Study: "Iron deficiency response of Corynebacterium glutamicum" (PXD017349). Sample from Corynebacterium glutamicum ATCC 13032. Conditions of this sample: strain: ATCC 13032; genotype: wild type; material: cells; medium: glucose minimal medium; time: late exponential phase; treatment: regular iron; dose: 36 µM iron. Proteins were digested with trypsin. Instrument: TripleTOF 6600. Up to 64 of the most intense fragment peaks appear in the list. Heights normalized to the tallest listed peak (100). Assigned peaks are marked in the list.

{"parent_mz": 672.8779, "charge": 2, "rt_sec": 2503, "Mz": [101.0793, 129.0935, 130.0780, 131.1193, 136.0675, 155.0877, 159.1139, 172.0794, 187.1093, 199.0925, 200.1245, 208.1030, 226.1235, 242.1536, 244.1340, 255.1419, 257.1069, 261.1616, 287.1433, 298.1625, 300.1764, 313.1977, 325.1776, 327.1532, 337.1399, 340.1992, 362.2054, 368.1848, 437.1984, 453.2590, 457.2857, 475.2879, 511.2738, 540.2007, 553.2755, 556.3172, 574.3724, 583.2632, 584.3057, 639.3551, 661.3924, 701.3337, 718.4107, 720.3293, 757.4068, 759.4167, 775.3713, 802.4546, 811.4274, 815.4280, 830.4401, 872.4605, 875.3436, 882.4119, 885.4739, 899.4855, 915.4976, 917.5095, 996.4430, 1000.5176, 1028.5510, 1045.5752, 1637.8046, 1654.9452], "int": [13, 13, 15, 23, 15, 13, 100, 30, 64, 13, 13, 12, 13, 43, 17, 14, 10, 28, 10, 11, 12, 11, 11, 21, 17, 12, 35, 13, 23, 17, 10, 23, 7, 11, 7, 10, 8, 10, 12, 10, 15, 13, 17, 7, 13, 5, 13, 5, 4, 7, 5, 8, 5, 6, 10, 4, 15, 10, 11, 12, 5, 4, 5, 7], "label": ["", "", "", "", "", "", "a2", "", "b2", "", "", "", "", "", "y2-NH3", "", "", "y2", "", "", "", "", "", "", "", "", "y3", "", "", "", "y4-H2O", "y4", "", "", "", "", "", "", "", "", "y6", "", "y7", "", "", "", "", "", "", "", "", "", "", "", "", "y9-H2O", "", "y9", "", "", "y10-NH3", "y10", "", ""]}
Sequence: SVLQAQGSVLTNK
Estimated probability: 0.99
PTMs: none; Calculated monoisotopic mass: 1343.7409 Da; Matched intensity: 35%; Cleavages seen: 8 of 12; Measured neutral mass: 1343.741 Da; Stretches of unproven order: S1-V2, A5-Q6, S8-V9, N12-K13